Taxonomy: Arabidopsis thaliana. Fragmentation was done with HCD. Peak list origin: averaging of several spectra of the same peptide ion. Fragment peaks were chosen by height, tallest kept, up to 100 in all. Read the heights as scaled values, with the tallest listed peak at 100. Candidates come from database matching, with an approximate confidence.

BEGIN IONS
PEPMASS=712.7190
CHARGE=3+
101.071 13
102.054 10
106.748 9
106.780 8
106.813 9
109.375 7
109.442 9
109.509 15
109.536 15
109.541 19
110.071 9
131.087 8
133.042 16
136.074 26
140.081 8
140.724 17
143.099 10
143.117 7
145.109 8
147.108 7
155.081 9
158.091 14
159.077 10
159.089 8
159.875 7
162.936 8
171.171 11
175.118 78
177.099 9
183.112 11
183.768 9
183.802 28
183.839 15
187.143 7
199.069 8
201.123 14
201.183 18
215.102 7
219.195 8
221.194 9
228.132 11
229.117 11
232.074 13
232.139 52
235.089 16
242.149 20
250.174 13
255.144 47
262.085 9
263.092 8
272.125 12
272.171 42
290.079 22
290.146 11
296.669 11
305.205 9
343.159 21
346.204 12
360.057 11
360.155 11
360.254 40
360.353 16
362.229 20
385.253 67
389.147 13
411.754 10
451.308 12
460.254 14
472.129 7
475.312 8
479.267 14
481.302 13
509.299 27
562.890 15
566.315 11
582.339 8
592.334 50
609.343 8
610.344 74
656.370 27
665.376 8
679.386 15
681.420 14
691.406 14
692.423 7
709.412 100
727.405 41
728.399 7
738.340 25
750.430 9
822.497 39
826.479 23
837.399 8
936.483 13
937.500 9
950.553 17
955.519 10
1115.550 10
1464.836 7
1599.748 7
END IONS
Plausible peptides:
1) [iTRAQ8plex]-GFTVLQAC[Carbamidomethyl]EVAGVDIPR | 99%
Matched intensity: 55%
From protein: NADH dehydrogenase [ubiquinone] iron-sulfur protein 1, mitochondrial (EMB1467, Q9FGI6)
Position in protein: 88-104
Identified fragments:
  101.071 Imm-Q
  102.054 Imm-E
  133.042 Imm-C(cam)
  158.091 y1-NH3+
  175.118 y1+
  183.112 internal TV-H2O
  201.123 internal TV
  215.102 internal VD
  228.132 internal VAG
  229.117 internal EV
  232.074 internal AC[Carbamidomethyl]
  242.149 internal LQ
  255.144 y2-NH3+
  262.085 internal C[Carbamidomethyl]E-CO
  272.125 internal GVD
  272.171 y2+
  290.079 internal C[Carbamidomethyl]E
  305.205 intact tag
  343.159 internal AGVD
  362.229 b1+
  385.253 y3+
  389.147 internal C[Carbamidomethyl]EV
  481.302 a2+
  509.299 b2+
  592.334 b3-H2O+
  610.344 b3+
  656.370 y6+
  681.420 a4+
  691.406 b4-H2O+
  709.412 b4+
  727.405 y7+
  728.399 y7+ isotope
  822.497 b5+
  826.479 y8+
  937.500 y9-H2O+
  950.553 b6+
  955.519 y9+
  1115.550 y10+